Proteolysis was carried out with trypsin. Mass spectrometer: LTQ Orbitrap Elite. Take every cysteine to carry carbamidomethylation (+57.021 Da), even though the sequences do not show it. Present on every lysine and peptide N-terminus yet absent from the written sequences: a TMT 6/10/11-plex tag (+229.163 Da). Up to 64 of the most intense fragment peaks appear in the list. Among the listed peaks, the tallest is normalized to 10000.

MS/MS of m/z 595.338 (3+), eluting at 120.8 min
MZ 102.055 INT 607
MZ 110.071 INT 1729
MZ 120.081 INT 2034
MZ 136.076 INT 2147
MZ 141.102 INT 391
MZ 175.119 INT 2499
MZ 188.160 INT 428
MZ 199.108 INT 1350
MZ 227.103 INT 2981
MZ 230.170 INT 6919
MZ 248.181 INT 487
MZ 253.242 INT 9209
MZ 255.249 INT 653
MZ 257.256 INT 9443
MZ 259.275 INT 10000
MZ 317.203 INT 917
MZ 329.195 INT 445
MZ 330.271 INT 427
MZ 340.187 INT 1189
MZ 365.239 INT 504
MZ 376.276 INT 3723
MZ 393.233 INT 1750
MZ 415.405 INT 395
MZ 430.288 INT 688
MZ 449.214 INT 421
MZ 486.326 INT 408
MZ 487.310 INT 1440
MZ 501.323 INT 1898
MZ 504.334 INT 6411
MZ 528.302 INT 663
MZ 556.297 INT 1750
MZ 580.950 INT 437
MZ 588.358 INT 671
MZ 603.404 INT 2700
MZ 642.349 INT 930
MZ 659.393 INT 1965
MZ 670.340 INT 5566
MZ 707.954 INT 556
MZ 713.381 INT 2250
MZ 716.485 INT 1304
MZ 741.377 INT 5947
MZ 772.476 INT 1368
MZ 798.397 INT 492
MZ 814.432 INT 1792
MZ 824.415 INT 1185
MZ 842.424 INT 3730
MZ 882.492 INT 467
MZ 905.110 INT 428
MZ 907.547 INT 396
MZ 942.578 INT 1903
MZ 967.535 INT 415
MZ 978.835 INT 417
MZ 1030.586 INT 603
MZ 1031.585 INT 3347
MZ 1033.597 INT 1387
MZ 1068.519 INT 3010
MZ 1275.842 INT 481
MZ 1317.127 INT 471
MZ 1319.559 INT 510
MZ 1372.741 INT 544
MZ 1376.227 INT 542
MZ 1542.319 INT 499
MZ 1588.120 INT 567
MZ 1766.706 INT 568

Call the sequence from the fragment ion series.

Charge 3+ and m/z 595.338 put the neutral mass of the precursor at 1782.992 Da.

y series, read from the C-terminus, starting from water plus a proton (19.018):
y1 376.276: +357.258 = K(+229.16)
y2 504.334: +128.058 = Q
y3 603.404: +99.070 = V
y4 716.485: +113.081 = L/I
y6 942.578: +226.093 = a gap, perhaps E + P
Taking the last y ion from MH+ leaves 841.42 = residues left unassigned

b ions, from the N-terminus, starting at a proton (1.007):
b1 393.233: +392.226 = Y with the terminal +229.16
b2 556.297: +163.064 = Y
b3 670.340: +114.043 = N
b4 741.377: +71.037 = A
b5 842.424: +101.047 = T
b7 1068.519: +226.095 = a gap, perhaps E + P

Reading, N- to C-terminus: YYNAT<gap 226.095>LVQK (unresolved stretches are given as masses). Mass does not tell L from I, so L stands for either.

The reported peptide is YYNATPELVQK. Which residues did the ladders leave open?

PE weighs 226.095, for the gap of 226.095.
Whole peptide: calculated 1782.992 Da, measured 1782.992.

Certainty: near certain
Fragment assignments: imm E = 102.055 | imm Y = 136.076 | whole tag = 230.170 | int(PEL) = 340.187 | a1 = 365.239 | y1 = 376.276 | b1 = 393.233 | y2-18 = 486.326 | y2-17 = 487.310 | y2 = 504.334 | a2 = 528.302 | b2 = 556.297 | y3 = 603.404 | a3 = 642.349 | b3 = 670.340 | a4 = 713.381 | y4 = 716.485 | b4 = 741.377 | a5 = 814.432 | b5-18 = 824.415 | b5 = 842.424 | y6 = 942.578 | b7 = 1068.519